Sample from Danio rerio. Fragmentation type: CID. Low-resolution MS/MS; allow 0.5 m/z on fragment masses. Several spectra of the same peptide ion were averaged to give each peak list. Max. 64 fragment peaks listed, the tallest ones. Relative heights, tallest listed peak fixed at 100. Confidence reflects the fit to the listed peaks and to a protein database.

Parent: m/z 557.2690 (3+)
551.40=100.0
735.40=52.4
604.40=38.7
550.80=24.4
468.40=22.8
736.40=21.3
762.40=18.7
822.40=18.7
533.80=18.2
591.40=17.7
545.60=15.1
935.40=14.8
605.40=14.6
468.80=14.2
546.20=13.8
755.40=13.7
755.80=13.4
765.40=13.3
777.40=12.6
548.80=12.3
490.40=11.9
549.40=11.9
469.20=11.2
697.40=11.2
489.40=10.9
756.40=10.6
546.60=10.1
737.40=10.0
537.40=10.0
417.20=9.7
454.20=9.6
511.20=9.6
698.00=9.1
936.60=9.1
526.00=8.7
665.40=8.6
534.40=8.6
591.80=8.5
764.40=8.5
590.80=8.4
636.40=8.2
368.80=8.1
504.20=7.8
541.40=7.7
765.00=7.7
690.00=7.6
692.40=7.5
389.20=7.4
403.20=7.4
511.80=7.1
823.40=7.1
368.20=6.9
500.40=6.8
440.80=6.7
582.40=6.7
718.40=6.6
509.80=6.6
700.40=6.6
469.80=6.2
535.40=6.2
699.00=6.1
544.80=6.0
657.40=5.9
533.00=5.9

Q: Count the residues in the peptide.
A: 15 residues long.

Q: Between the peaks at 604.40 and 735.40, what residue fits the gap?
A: Difference 131.00, in line with methionine (M) (residue mass 131.04).

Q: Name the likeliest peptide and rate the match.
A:
* AAQSMFEGLMNTLEK, 0.99

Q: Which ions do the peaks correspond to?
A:
  468.40 b_9++
  490.40 y_4+
  533.80 b_10++
  551.40 p-H2O+++
  590.80 b_11++
  604.40 y_5+
  605.40 y_5+ isotope
  636.40 b_6+
  698.00 b_13++
  700.40 y_12++
  718.40 y_6-NH3+
  735.40 y_6+
  736.40 y_6+ isotope
  762.40 b_14++
  764.40 y_13++
  765.40 b_7+
  822.40 b_8+
  823.40 b_8+ isotope
  935.40 b_9+
  936.60 b_9+ isotope

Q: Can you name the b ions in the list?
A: b6, b7, b8, b9, b10, b11, b13 and b14.

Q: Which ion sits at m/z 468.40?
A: The ion observed at m/z 468.40 is b_9++. It represents the first 9 residues (AAQSMFEGL), charge 2+.

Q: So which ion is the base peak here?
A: m/z 551.40 = p-H2O+++; the whole peptide after loss of water.